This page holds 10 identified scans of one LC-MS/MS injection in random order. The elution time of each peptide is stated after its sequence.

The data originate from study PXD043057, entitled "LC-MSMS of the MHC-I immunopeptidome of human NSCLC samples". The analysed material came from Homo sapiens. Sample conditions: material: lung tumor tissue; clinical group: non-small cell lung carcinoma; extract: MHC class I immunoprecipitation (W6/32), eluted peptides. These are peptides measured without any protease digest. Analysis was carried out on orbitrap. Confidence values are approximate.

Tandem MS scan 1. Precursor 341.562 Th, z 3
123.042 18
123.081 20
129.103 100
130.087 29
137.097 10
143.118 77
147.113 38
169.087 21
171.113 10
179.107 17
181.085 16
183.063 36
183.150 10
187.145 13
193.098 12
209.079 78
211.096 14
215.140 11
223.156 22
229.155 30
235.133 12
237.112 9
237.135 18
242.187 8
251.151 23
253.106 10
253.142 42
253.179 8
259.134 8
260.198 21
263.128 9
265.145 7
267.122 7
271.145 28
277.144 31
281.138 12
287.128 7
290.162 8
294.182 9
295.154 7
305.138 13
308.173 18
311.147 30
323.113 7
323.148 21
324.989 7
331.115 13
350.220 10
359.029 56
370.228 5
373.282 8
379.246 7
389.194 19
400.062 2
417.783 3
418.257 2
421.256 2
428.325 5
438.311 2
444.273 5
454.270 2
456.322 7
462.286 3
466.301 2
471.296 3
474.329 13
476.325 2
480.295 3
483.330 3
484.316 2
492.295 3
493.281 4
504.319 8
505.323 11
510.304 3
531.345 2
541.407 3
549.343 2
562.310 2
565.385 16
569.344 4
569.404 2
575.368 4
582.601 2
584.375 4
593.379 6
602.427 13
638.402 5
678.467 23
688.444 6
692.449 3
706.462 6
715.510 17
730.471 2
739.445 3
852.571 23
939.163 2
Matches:
* AVHLKTLLK [99%]
Fragment matches:
- 129.10: y1-H2O
- 130.09: y1-NH3
- 143.12: a2
- 147.11: y1
- 171.11: b2
- 187.15: y3(2+)
- 229.16: y4-NH3(2+)
- 242.19: y2-H2O
- 260.20: y2
- 290.16: b3-H2O
- 308.17: b3
- 350.22: internal VHL
- 373.28: y3
- 379.25: internal HLK
- 417.78: y7-H2O(2+)
- 421.26: b4
- 456.32: y4-H2O
- 474.33: y4
- 476.33: y8(2+)
- 480.30: internal HLKT
- 531.35: b5-H2O
- 602.43: y5
- 715.51: y6
- 852.57: y7
Elution time: 58.7 minutes

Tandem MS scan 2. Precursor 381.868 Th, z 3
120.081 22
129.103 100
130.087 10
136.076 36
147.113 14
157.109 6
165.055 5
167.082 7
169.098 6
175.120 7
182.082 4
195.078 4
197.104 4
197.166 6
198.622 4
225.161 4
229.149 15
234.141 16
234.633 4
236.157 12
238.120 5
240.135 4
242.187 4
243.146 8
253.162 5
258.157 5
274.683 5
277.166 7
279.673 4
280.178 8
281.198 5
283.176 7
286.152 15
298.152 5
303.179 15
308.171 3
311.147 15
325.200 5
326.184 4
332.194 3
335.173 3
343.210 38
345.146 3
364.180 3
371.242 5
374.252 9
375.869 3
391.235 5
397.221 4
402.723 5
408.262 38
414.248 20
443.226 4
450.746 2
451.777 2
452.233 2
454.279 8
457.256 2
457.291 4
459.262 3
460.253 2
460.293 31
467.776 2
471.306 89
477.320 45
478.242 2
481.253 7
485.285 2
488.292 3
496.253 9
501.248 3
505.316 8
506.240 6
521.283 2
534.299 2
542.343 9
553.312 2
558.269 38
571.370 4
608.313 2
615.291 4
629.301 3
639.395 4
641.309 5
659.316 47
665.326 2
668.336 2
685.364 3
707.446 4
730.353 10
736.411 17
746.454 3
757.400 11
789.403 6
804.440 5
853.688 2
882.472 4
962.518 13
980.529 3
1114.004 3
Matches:
* REKATGRYY [99%]
Fragment matches:
- 136.08: Imm-Y
- 182.08: y1
- 198.62: b3-H2O(2+)
- 234.14: b4-H2O(2+)
- 234.63: b4-NH3(2+)
- 243.15: b4(2+)
- 258.16: a2
- 286.15: b2
- 345.15: y2
- 375.87: prec-H2O(3+)
- 397.22: b3-NH3
- 414.25: b3
- 457.29: a4
- 478.24: internal TGRY
- 485.29: b4
- 501.25: y3
- 558.27: y4
- 641.31: y5-H2O
- 659.32: y5
- 730.35: y6
- 962.52: b8
Elution time: 21.9 minutes

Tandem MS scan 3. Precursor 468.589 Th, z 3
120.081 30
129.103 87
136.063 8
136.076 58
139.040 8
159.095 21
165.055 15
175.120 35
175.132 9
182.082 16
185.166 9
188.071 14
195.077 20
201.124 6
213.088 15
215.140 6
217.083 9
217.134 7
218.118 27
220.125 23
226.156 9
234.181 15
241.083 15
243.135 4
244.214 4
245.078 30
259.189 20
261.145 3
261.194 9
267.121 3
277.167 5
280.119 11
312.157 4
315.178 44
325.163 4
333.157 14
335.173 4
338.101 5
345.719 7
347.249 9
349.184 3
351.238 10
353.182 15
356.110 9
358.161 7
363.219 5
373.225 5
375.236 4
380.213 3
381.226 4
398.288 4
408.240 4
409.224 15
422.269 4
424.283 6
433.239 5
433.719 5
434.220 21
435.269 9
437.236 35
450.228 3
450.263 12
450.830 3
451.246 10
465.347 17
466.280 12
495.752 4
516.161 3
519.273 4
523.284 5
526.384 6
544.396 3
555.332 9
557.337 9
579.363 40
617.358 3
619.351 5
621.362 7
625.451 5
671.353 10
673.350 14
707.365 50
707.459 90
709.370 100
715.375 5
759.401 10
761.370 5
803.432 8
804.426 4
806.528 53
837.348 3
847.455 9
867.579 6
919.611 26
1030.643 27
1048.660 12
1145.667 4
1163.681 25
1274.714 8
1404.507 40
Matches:
* (pyro)-QEDELVKIRKY [99%]
Fragment matches:
- 136.08: Imm-Y
- 182.08: y1
- 213.09: a2
- 241.08: b2
- 338.10: b3-H2O
- 345.72: y5-NH3(2+)
- 356.11: b3
- 358.16: internal DEL
- 398.29: internal KIR
- 466.28: y3
- 526.38: internal KIRK
- 579.36: y4
- 707.46: y5
- 806.53: y6
- 919.61: y7
- 1030.64: y8-H2O
- 1048.66: y8
- 1145.67: y9-H2O
- 1163.68: y9
- 1274.71: y10-H2O
Elution time: 71.3 minutes

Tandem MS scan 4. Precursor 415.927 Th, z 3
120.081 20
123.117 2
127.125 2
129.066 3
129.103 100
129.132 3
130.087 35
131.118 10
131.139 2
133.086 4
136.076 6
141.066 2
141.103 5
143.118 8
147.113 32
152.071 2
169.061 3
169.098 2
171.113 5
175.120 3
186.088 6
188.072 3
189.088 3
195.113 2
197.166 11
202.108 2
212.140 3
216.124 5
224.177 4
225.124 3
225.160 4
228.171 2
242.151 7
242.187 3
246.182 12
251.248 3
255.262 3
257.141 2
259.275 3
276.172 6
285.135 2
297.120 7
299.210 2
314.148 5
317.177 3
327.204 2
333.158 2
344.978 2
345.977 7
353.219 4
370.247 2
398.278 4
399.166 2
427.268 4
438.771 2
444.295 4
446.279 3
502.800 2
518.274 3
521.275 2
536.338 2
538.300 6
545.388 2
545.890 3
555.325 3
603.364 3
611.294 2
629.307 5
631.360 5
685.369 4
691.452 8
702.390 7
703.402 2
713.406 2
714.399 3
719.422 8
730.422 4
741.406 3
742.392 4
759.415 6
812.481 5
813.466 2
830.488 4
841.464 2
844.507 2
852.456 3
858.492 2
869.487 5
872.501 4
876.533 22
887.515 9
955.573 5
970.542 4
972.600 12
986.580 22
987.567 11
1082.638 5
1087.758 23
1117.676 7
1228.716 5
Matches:
* KLQGQFKGLVK [99%]
Fragment matches:
- 120.08: Imm-F
- 129.10: y1-H2O
- 130.09: y1-NH3
- 147.11: y1
- 224.18: b2-H2O
- 225.16: b2-NH3
- 228.17: y2-H2O
- 242.19: b2
- 246.18: y2
- 299.21: internal KGL
- 314.15: internal QGQ
- 333.16: internal GQF
- 353.22: b3-NH3
- 370.25: b3
- 398.28: y4-H2O
- 427.27: b4
- 438.77: y8(2+)
- 446.28: internal FKGL
- 502.80: y9(2+)
- 538.30: b5-NH3
- 555.33: b5
- 685.37: b6-NH3
- 691.45: y6
- 702.39: b6
- 812.48: b7-H2O
- 813.47: b7-NH3
- 830.49: b7
- 876.53: y8
- 887.52: b8
- 987.57: y9-NH3
- 1082.64: b10-NH3
- 1117.68: y10
Elution time: 54.2 minutes

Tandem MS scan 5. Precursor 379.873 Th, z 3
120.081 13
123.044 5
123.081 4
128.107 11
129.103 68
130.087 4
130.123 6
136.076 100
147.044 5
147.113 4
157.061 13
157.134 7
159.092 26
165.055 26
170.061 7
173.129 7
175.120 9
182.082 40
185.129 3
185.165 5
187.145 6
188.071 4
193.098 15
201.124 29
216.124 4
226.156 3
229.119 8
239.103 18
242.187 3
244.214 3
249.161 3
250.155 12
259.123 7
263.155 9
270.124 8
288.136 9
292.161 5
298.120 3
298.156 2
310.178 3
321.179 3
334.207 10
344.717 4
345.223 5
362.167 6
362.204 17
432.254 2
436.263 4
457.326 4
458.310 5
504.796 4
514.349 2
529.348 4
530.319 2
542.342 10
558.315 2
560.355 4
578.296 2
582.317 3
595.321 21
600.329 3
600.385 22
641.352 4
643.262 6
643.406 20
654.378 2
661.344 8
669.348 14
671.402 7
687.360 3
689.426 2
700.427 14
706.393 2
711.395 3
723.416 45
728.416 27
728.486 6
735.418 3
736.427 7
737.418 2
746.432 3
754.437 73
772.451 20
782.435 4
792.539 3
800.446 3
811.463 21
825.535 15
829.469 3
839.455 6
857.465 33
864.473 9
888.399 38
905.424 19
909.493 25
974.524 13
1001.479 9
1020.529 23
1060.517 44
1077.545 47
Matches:
* VEWKRSIGY [99%]
Fragment matches:
- 136.08: Imm-Y
- 159.09: Imm-W
- 182.08: y1
- 201.12: a2
- 229.12: b2
- 239.10: y2
- 558.32: internal WKRS
- 578.30: y5-NH3
- 595.32: y5
- 600.33: internal EWKR
- 706.39: y6-NH3
- 723.42: y6
- 909.49: y7
- 1020.53: y8-H2O
Elution time: 61.8 minutes

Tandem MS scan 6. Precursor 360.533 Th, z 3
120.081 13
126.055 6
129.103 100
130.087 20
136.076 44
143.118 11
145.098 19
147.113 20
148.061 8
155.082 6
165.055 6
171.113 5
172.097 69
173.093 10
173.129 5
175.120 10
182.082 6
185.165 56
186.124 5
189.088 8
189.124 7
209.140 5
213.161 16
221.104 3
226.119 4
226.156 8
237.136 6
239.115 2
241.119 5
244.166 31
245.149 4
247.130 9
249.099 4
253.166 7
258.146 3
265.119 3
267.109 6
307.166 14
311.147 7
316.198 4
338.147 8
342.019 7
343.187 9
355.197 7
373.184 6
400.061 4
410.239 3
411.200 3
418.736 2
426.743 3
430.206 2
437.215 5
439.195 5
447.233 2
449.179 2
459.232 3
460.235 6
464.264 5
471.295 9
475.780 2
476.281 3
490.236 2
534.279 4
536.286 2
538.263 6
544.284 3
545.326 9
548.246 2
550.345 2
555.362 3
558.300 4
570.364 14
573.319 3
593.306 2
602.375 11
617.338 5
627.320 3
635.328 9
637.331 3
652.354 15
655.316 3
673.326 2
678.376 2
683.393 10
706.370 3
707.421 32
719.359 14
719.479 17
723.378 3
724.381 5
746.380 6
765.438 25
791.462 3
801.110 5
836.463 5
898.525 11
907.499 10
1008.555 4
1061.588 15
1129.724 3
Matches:
* ATAEHVVQPK [99%]
Fragment matches:
- 129.10: y1-H2O
- 130.09: y1-NH3
- 145.10: a2
- 147.11: y1
- 155.08: b2-H2O
- 173.09: b2
- 226.12: b3-H2O
- 226.16: y2-H2O
- 244.17: y2
- 338.15: internal AEH
- 355.20: y3-NH3
- 418.74: y7(2+)
- 437.22: internal AEHV
- 439.20: internal TAEH
- 464.26: internal HVVQ
- 471.30: y4
- 570.36: y5
- 707.42: y6
- 836.46: y7
- 907.50: y8
- 1008.56: y9
Elution time: 18.9 minutes

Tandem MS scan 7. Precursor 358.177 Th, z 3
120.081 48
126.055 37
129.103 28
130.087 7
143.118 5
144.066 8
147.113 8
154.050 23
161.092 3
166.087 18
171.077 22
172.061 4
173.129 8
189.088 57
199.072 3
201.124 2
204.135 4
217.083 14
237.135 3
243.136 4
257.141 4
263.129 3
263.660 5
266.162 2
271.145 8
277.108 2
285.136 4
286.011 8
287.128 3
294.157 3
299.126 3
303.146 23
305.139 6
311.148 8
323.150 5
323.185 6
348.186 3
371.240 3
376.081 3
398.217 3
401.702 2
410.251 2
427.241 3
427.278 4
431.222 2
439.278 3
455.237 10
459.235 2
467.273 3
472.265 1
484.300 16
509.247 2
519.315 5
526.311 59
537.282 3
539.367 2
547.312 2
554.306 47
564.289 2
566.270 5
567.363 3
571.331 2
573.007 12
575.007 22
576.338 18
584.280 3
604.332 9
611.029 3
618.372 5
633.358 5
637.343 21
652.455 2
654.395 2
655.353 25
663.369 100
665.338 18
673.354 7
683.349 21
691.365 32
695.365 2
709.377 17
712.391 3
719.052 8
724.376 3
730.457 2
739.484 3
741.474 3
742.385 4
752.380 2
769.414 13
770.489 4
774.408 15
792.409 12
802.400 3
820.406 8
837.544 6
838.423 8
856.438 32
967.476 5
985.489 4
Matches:
* SESGPRGVHF [99%]
Fragment matches:
- 120.08: Imm-F
- 166.09: y1
- 189.09: a2
- 199.07: b2-H2O
- 217.08: b2
- 257.14: y7(3+)
- 285.14: y2-H2O
- 294.16: internal GVH
- 303.15: y2
- 348.19: y6-NH3(2+)
- 398.22: internal SGPR
- 410.25: internal PRGV
- 459.24: y4
- 547.31: internal PRGVH
- 695.37: y6-NH3
- 712.39: y6
- 769.41: y7
- 856.44: y8
- 967.48: y9-H2O
- 985.49: y9
Elution time: 50.9 minutes

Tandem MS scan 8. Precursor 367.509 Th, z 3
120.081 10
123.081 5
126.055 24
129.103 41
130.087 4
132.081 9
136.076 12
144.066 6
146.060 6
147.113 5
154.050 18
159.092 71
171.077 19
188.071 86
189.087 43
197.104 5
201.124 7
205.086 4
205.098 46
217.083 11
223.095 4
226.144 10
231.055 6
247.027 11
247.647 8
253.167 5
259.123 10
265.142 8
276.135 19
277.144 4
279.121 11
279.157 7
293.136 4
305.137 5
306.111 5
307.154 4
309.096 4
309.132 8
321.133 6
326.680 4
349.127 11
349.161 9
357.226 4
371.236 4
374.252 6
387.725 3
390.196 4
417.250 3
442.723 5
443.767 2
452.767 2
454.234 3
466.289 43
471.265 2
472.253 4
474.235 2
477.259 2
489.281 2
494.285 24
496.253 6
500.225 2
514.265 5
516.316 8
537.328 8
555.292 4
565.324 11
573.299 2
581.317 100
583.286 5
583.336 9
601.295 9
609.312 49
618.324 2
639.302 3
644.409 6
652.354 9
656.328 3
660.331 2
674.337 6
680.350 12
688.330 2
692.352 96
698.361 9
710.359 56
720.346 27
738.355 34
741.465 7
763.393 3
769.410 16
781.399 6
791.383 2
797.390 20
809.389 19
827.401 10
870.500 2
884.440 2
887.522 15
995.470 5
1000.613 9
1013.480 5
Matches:
* SEDLRSHAW [99%]
Fragment matches:
- 159.09: Imm-W
- 189.09: a2
- 205.10: y1
- 217.08: b2
- 276.14: y2
- 442.72: y7(2+)
- 500.23: y4
- 573.30: a5
- 583.29: b5-H2O
- 601.30: b5
- 639.30: y5-NH3
- 656.33: y5
- 660.33: a6
- 688.33: b6
- 769.41: y6
- 884.44: y7
- 995.47: y8-H2O
- 1013.48: y8
Elution time: 52.9 minutes

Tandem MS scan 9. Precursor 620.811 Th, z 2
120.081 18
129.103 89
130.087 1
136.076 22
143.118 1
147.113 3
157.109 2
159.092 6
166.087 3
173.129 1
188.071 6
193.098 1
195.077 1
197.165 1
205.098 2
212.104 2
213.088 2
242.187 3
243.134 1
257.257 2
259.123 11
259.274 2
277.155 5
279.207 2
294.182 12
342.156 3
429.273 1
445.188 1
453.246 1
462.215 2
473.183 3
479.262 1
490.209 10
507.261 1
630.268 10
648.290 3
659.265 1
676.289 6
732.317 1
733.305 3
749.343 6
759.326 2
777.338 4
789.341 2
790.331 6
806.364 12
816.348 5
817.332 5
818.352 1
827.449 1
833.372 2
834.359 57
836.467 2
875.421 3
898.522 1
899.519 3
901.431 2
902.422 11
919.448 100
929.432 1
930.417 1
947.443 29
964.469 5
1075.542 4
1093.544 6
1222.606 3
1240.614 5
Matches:
* RTCEWTGLKF [99%]
Fragment matches:
- 120.08: Imm-F
- 159.09: Imm-W
- 166.09: y1
- 277.16: y2-NH3
- 294.18: y2
- 462.22: a4
- 473.18: b4-NH3
- 490.21: b4
- 648.29: a5
- 659.27: b5-NH3
- 676.29: b5
- 749.34: a6
- 759.33: b6-H2O
- 777.34: b6
- 806.36: a7
- 816.35: b7-H2O
- 817.33: b7-NH3
- 834.36: b7
- 919.45: a8
- 929.43: b8-H2O
- 930.42: b8-NH3
- 947.44: b8
- 1075.54: b9
- 1240.61: prec
Elution time: 100.2 minutes

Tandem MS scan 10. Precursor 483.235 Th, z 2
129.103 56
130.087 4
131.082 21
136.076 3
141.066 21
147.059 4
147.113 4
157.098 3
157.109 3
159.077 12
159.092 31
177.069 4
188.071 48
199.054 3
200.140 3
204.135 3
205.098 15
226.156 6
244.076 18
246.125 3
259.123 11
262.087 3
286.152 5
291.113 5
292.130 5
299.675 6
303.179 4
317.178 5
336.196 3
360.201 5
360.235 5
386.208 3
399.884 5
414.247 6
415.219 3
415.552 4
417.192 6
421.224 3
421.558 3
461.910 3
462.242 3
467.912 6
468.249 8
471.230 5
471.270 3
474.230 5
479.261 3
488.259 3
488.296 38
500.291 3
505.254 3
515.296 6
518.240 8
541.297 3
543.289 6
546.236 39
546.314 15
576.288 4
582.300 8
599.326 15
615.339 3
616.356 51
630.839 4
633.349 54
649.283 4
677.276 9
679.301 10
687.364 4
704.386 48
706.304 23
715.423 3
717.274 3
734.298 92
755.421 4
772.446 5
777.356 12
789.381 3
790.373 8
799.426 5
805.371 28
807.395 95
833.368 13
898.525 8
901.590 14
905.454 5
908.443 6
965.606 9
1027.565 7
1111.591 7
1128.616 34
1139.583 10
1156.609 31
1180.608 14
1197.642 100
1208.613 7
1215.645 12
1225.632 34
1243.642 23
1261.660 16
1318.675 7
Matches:
* GTCASWRGK [99%]
Fragment matches:
- 129.10: y1-H2O
- 130.09: y1-NH3
- 131.08: a2
- 141.07: b2-H2O
- 147.11: y1
- 159.08: b2
- 159.09: Imm-W
- 204.14: y2
- 244.08: b3-H2O
- 262.09: b3
- 317.18: y5(2+)
- 360.24: y3
- 474.23: prec-H2O(2+)
- 546.31: y4
- 615.34: y5-H2O
- 633.35: y5
- 687.36: y6-NH3
- 704.39: y6
- 789.38: y7-H2O
- 790.37: y7-NH3
- 807.40: y7
- 908.44: y8
Probable second peptide in the scan: REKEKAREESW (3+, m/z 483.25): y1 205.10, b2 286.15, y2 292.13, b3 414.25, b4 543.29, y6 777.36, b7 898.53, y7 905.45, b8 1027.57, b9 1156.61, b10 1243.64
Elution time: 25.4 minutes